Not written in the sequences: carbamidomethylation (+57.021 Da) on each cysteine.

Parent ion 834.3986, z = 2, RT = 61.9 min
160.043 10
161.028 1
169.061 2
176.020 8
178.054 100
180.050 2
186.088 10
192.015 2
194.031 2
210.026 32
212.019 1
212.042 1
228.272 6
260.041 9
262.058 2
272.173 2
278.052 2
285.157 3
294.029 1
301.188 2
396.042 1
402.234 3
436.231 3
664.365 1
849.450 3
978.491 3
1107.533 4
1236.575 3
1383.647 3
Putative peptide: GQVFEEEGQYVTGPK
Assignment confidence: 0.99
Mods: none | Calculated monoisotopic mass: 1666.7839 Da | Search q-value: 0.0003 | Observed mass: 1666.783 Da
Fragment ions: b2 at 186.088, y10 at 1107.533, y11 at 1236.575, y8 at 849.450, b3 at 285.157, y12 at 1383.647, y9 at 978.491, y4 at 402.234, b2-NH3 at 169.061, y3 at 301.188, y6 at 664.365

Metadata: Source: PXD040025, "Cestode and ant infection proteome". The sample was sourced from Temnothorax nylanderi. The peptides result from digestion with trypsin. Peptides were fragmented with HCD and the spectra were recorded on Q Exactive HF.